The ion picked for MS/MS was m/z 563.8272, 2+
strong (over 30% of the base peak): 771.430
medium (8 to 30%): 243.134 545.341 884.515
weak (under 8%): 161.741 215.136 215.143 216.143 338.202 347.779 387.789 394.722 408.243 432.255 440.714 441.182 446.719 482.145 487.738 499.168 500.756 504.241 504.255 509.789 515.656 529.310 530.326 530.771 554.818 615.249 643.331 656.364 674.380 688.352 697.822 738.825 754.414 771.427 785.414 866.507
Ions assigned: y3 = 432.255, y4 = 545.341, y5 = 674.380, y6 = 771.430, y7 = 884.515, b2 = 243.134, y5-H2O = 656.364, y6-NH3 = 754.414, y7-H2O = 866.507, b3-H2O = 338.202, a2 = 215.136, p-H2O^2 = 554.818
Plausible peptides:
1) ELLPEIREK (prob. 0.99)
Formula: C50H87N13O16
Cleavages seen: 5 of 8
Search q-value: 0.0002
Precursor neutral mass: 1125.640 Da
Order not shown by the fragments: E1-L2, R7-K9

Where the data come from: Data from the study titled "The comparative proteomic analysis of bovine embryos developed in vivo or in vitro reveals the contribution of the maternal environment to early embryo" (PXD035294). The sample was obtained from Bos taurus. The sample: material: pool of 4 embryos; time: 4-6 cell stage. Digestion protease: trypsin. Source instrument: timsTOF.